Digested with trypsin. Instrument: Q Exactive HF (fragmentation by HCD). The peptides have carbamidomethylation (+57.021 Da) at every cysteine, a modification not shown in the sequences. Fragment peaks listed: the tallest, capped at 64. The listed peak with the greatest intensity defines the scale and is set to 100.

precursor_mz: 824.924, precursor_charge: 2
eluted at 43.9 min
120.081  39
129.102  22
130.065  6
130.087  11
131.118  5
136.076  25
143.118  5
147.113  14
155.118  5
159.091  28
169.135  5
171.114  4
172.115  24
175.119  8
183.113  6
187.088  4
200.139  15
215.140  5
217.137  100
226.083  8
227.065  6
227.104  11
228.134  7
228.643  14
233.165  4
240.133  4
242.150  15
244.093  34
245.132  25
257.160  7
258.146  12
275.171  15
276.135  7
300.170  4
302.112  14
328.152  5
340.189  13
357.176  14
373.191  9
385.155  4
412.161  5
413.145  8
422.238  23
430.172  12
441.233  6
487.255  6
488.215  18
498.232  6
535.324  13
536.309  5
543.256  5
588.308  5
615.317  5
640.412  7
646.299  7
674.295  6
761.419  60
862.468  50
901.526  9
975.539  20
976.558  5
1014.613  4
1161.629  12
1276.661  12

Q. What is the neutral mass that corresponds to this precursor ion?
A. It is 1647.833 Da, since (m/z − 1.00728) × 2 gives that value.

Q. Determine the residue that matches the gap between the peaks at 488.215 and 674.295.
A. Gap 186.080: tryptophan (W), residue mass 186.079.

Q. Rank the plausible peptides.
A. MLQDWITPELFQK
Chance of being right: 0.99

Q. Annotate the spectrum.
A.
mz,ion
120.081,imm. F
129.102,y1-H2O
130.087,y1-NH3
147.113,y1
159.091,imm. W
215.140,int. IT
217.137,a2
227.104,int. PE
242.150,int. LQ
244.093,int. QD
245.132,b2
257.160,y2-H2O
258.146,y2-NH3
275.171,y2
276.135,int. FQ
300.170,int. WI
302.112,int. DW
328.152,int. TPE
340.189,int. PEL
357.176,int. LQD
373.191,b3
422.238,y3
430.172,int. QDW
441.233,int. ITPE
487.255,int. PELF
488.215,b4
535.324,y4
543.256,int. LQDW
615.317,int. PELFQ
646.299,a5
674.295,b5
761.419,y6
862.468,y7
975.539,y8
1161.629,y9
1276.661,y10

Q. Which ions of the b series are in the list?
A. b2, b3, b4 and b5.

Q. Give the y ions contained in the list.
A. y1, y2, y3, y4, y6, y7, y8, y9 and y10.

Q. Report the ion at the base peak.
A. It is a2 at m/z 217.137: the first 2 residues (ML), charge 1+, minus CO.